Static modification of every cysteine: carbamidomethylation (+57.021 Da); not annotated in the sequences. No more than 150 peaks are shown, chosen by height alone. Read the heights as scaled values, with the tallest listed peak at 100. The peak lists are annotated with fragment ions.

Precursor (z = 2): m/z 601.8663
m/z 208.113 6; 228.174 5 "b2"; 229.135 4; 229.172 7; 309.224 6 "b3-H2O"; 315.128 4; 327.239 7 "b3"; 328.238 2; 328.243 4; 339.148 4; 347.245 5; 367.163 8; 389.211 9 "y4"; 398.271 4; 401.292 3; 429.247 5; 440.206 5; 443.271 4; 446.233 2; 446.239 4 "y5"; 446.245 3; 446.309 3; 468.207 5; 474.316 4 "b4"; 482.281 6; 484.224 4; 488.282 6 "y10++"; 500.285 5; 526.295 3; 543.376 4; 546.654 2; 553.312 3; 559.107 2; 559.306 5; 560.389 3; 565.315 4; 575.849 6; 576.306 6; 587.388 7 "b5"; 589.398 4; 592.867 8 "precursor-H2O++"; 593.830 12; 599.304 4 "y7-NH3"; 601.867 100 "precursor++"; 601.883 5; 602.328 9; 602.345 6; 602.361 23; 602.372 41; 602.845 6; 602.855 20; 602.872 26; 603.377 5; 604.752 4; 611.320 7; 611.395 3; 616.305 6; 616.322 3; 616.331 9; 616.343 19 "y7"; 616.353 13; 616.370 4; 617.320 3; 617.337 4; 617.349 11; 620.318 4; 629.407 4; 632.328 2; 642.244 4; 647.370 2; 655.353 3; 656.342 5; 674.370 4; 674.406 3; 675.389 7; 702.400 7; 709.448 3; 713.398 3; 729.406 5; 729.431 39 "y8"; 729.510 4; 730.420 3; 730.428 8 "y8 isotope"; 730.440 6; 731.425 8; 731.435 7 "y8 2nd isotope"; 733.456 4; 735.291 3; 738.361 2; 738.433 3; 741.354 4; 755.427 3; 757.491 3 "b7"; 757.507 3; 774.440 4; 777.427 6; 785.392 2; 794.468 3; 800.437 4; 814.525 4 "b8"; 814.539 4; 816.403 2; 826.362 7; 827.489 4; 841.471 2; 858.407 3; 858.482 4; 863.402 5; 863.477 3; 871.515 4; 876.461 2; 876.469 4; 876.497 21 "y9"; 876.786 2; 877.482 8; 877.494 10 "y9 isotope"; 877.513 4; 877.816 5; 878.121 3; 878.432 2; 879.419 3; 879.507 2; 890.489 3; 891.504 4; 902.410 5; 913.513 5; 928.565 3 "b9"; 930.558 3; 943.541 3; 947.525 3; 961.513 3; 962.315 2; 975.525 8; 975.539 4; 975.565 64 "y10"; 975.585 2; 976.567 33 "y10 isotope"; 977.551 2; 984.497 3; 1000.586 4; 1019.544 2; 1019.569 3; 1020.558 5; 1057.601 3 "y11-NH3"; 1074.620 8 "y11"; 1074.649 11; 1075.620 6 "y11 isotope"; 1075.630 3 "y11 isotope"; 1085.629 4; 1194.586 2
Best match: KVVFLGLGNAGK, probability 0.99
Molecular formula: C56H95N15O14 | Calculated mass: 1201.7183 Da | Precursor error: -0.2 ppm | Cleavages seen: 8 of 11 | Protein match: Uncharacterized protein (NEF87_003044, A0ABY6HW21) | Position in protein: 102-113 | Organism: Candidatus Lokiarchaeum | Measured neutral mass: 1201.718 Da | Stretches of unproven order: G6-L7, A10-K12

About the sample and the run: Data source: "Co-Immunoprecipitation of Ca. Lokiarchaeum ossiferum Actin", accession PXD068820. The sample is from Candidatus Lokiarchaeum ossiferum. Recorded for this sample: material: formaldehyde-crosslinked cell lysate; treatment: anti-Lokiactin antibody pull-down; extract: immunoprecipitation, on-bead digest. The protease here was trypsin. Instrument for these spectra: timsTOF HT.